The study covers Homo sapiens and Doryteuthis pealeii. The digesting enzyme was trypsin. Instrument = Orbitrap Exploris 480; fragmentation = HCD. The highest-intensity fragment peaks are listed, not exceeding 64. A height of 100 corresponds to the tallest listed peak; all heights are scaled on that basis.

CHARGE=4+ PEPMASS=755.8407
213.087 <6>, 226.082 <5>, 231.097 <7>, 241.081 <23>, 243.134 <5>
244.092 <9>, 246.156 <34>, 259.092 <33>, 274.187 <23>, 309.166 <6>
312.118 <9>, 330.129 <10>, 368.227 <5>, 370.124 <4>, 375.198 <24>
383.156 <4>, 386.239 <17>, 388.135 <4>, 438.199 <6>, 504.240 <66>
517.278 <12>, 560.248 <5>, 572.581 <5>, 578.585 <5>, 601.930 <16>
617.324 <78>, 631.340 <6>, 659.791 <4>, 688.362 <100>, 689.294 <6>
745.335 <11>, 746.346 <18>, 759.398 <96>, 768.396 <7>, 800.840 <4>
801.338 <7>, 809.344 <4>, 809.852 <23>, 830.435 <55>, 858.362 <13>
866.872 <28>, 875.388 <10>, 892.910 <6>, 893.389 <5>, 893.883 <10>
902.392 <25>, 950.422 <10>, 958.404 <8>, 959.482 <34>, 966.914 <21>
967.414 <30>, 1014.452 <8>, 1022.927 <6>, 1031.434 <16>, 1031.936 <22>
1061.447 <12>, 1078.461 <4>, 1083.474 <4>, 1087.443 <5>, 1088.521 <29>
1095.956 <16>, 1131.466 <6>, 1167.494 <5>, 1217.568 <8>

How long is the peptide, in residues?
The peptide is 29 residues long.

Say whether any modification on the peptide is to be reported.
The answer is no.

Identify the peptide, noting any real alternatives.
SVKAMGGDEGEKEGNENAEEEAAAIEEAR, probability 0.99

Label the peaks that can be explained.
688.36 = y(6), 759.40 = y(7), 617.32 = y(5), 504.24 = y(4), 830.44 = y(8), 246.16 = y(2), 959.48 = y(9), 259.09 = int. EE, 967.41 = b(19)++ 13C, 1088.52 = y(10), 866.87 = b(17)++, 902.39 = b(18)++, 375.20 = y(3), 241.08 = int. EE-H2O, 809.85 = b(16)++, 1031.94 = b(20)++ 13C, 966.91 = b(19)++, 746.35 = b(8), 386.24 = b(4), 1031.43 = b(20)++, 601.93 = b(18)+++, 1095.96 = b(21)++, 858.36 = b(9)-NH3, 517.28 = b(5), 1061.45 = b(11), 745.34 = b(15)++, 875.39 = b(9), 893.88 = b(18)-NH3++, 330.13 = int. AEE, 312.12 = int. AEE-H2O, 244.09 = int. NE, 1217.57 = y(11), 958.40 = b(19)-NH3++, 231.10 = int. EE-CO, 801.34 = b(16)-NH3++, 1131.47 = b(22)++, 1022.93 = b(20)-NH3++, 438.20 = b(9)++, 309.17 = y(5)++, 893.39 = b(18)-H2O++, 368.23 = b(4)-H2O, 226.08 = int. NE-H2O, 1087.44 = b(21)-NH3++, 243.13 = int. IE, 800.84 = b(16)-H2O++, 388.14 = int. EEE, 370.12 = int. EEE-H2O

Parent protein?
Complexin (cpx, Q95PA1, Doryteuthis pealeii), residues 16 to 44.